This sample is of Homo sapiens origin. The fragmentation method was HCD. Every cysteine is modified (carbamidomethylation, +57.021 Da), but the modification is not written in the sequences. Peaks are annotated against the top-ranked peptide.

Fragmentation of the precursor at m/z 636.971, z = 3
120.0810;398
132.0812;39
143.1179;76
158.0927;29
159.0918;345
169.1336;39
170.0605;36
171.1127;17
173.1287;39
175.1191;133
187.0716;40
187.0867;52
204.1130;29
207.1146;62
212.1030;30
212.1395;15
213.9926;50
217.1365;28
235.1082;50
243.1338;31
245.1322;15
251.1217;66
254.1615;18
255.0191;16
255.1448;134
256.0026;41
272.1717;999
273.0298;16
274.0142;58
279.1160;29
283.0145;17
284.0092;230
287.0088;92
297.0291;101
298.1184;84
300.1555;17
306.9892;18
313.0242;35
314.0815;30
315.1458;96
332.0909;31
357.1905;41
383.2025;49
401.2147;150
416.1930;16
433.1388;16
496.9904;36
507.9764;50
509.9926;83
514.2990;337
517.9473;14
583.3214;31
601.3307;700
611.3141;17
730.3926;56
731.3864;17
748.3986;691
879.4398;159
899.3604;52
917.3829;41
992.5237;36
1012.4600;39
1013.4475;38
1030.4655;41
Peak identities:
y1	175.1191
y2	272.1717
y3	401.2147
y4	514.2990
y5	601.3307
y6	748.3986
y7	879.4398
y8	992.5237
b7	917.3829
b8	1030.4655
y1-NH3	158.0927
y2-H2O	254.1615
y2-NH3	255.1448
y3-H2O	383.2025
y5-H2O	583.3214
y6-H2O	730.3926
b8-H2O	1012.4600
b8-NH3	1013.4475
internal GE	187.0716
internal FS-CO	207.1146
internal LM-CO	217.1365
internal FS	235.1082
internal EL	243.1338
internal LM	245.1322
internal MF-CO	251.1217
internal MF	279.1160
internal GEL	300.1555
internal WQ	315.1458
internal WQT	416.1930
F immonium	120.0810
W immonium	159.0918
Match: (+42.01)-LWQTCGELMFSLEPR
Match confidence: 0.99
Modifications: acetylation on the N-terminus
Share of listed intensity explained: 76%
Source protein: Dipeptidyl peptidase 3 (DPP3, Q9NY33)
Position in protein: 143-157
Protein's organism: Homo sapiens
Neutral mass: 1907.891 Da
Residues the ladder does not order: L1-E7